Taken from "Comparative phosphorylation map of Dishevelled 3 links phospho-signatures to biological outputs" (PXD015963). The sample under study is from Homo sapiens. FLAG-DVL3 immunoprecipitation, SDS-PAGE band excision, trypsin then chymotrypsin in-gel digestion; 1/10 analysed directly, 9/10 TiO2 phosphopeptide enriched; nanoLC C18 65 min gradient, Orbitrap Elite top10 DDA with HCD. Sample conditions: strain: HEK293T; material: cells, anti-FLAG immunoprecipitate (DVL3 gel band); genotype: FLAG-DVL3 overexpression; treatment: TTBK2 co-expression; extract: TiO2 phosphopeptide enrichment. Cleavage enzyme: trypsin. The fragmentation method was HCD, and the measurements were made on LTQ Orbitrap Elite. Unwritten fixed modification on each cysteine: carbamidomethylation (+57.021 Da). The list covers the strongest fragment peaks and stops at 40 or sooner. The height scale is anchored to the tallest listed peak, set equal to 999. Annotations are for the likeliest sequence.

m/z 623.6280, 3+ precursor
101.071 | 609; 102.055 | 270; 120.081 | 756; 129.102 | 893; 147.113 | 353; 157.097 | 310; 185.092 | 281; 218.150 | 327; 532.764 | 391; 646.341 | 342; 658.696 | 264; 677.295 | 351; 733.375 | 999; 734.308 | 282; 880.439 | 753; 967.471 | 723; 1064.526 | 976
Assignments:
- 147.113: y1+ +K
- 218.150: y2+ +A
- 646.341: y6+
- 733.375: y7+ +S
- 880.439: y8+ +F
- 967.471: y9+ +S
- 1064.526: y10+ +P
- 532.764: y10++
- 677.295: b6+
- 129.102: y1-H2O+
- 101.071: a1+
- 157.097: internal PS-CO
- 185.092: internal PS
- 102.055: imm(E)
- 120.081: imm(F)
First choice: QM[+15.9949]SKDAQPSFSAEDIAK, probability 99%
Modified residues: oxidation on M2; Formula: C78H125N21O30S; Monoisotopic mass: 1867.8622 Da; Precursor mass error: -0.0 ppm; Backbone bonds with an ion: 8 of 16; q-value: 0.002; From protein: DNA replication licensing factor MCM3 (MCM3, P25205); Location: 267-283; Taxon: Homo sapiens; Precursor neutral mass: 1867.862 Da; Order not shown by the fragments: Q1-A6, A12-I15